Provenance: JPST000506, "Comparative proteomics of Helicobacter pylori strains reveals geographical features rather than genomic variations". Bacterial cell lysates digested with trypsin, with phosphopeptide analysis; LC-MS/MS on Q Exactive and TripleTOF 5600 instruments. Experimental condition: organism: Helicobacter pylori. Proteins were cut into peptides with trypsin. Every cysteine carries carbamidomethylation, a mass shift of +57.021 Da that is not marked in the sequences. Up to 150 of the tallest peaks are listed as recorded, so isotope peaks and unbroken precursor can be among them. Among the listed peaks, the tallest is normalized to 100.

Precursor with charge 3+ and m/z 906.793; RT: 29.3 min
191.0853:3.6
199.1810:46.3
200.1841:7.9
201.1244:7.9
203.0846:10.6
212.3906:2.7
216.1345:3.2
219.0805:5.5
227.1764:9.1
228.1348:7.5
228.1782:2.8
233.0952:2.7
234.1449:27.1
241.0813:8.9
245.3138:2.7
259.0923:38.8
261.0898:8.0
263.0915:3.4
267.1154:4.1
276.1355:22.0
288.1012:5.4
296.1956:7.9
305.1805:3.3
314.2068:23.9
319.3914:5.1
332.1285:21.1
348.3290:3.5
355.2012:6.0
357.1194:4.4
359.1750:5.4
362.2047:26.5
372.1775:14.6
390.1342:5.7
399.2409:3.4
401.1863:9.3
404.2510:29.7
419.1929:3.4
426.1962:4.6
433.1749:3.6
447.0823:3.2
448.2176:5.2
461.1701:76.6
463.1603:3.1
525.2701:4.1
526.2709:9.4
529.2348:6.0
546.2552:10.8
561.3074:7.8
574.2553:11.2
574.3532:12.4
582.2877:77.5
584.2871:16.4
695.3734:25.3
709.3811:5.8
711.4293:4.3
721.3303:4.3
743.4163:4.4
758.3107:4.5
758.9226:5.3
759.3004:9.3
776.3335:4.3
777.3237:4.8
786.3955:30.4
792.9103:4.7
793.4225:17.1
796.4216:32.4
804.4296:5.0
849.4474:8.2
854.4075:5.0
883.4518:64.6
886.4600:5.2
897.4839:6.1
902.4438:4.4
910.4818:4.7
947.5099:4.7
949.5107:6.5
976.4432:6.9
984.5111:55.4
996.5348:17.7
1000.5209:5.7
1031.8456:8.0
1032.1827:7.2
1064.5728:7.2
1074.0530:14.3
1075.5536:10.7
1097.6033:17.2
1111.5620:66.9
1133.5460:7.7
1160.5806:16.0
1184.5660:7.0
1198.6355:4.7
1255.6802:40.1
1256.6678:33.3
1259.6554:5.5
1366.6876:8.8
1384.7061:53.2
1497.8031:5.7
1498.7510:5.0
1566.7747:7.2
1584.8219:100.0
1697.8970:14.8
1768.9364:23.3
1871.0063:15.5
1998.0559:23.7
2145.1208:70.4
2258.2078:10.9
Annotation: 216.1345 y_2-18; 234.1449 y_2; 305.1805 y_3; 362.2047 y_4; 525.2701 y_5; 582.2877 y_6; 695.3734 y_7; 796.4216 y_8; 883.4518 y_9; 996.5348 y_10; 1111.5620 y_11
Suggested sequence: GGTHLIQILNVM(ox)ENADLSTLGYGASK
ID confidence: 90%
Modifications: oxidation on M12
Calculated mass: 2717.3694 Da
Explained intensity: 22%
Cleavages seen: 10 of 25
Neutral mass: 2717.357 Da
Cleavage: one end was not made by the enzyme
Order not fixed by the main ion series: G1-A15, S25-K26